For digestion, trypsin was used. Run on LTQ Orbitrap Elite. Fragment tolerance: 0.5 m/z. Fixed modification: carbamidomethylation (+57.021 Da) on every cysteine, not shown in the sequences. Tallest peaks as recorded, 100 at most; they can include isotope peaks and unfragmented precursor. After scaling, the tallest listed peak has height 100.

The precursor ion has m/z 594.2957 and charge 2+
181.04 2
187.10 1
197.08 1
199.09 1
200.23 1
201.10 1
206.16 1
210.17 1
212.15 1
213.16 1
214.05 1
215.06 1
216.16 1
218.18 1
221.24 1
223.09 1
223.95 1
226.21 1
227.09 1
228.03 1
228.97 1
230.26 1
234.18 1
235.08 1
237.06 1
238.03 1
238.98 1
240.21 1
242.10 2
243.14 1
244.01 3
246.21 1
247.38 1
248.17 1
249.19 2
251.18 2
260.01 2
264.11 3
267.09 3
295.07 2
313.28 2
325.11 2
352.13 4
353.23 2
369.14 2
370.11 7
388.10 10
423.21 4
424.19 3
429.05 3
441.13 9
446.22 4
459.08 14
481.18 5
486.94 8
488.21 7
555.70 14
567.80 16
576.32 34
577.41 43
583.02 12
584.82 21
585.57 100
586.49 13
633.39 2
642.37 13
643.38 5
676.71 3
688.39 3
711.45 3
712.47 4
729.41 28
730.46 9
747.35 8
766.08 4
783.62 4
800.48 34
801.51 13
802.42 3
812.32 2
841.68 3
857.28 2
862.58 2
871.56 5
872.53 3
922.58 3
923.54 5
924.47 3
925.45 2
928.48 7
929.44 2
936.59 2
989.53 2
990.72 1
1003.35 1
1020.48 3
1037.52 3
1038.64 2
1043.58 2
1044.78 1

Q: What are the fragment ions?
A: b3-H2O (242.10), b3 (260.01), y2 (264.11), b5-H2O (370.11), b5 (388.10), b6-H2O (441.13), b6 (459.08), parent-H2O 2+ (585.57), b8 (633.39), y5 (642.37), y5 isotope (643.38), y6-H2O (711.45), y6-NH3 (712.47), y6 (729.41), y6 isotope (730.46), y7 (800.48), y7 isotope (801.51), y8 (871.56), y8 isotope (872.53), y9 (928.48), y9 isotope (929.44), b11-NH3 (1020.48), b11 (1037.52), b11 isotope (1038.64)

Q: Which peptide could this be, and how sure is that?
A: GSDGAASSYQLK(+4), 99%

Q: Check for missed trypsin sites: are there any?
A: No missed cleavages.

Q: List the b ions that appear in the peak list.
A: b3, b5, b6, b8 and b11.